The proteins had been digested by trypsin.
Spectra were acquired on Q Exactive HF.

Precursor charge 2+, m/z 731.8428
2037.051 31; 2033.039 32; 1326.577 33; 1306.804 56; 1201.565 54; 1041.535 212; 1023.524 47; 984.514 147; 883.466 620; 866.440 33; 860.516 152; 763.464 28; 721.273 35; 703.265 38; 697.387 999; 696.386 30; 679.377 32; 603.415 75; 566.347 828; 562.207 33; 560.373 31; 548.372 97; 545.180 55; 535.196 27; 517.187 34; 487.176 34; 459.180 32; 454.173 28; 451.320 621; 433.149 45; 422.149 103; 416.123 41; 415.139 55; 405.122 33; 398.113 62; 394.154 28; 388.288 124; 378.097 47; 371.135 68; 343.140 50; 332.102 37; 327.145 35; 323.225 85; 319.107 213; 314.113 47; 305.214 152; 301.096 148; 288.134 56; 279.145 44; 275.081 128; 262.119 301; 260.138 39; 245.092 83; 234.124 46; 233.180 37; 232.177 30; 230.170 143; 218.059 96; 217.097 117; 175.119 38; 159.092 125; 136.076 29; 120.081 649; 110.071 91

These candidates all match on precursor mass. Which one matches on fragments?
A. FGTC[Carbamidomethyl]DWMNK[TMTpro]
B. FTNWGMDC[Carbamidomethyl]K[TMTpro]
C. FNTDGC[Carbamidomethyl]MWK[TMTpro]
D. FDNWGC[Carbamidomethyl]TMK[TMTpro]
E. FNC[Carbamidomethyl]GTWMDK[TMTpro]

Best fit: E
Matched b and y ion counts: 1 for A, 1 for B, 3 for C, 1 for D and 9 for E.

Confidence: 99%
What each peak is: F immonium at 120.081 | W immonium at 159.092 | int(C[Carbamidomethyl]G) at 218.059 | a2+ at 234.124 | b2-NH3+ at 245.092 | int(TW-CO) at 260.138 | b2+ at 262.119 | int(NC[Carbamidomethyl]) at 275.081 | int(TW) at 288.134 | int(C[Carbamidomethyl]GT-H2O) at 301.096 | whole tag at 305.214 | int(C[Carbamidomethyl]GT) at 319.107 | int(NC[Carbamidomethyl]G) at 332.102 | a3+ at 394.154 | b3-NH3+ at 405.122 | b3+ at 422.149 | int(NC[Carbamidomethyl]GT) at 433.149 | y1+ at 451.320 | b5-H2O+ at 562.207 | y2+ at 566.347 | y3-H2O+ at 679.377 | y3+ at 697.387 | y4-NH3+ at 866.440 | y4+ at 883.466 | y5+ at 984.514 | y6-H2O+ at 1023.524 | y6+ at 1041.535 | y7+ at 1201.565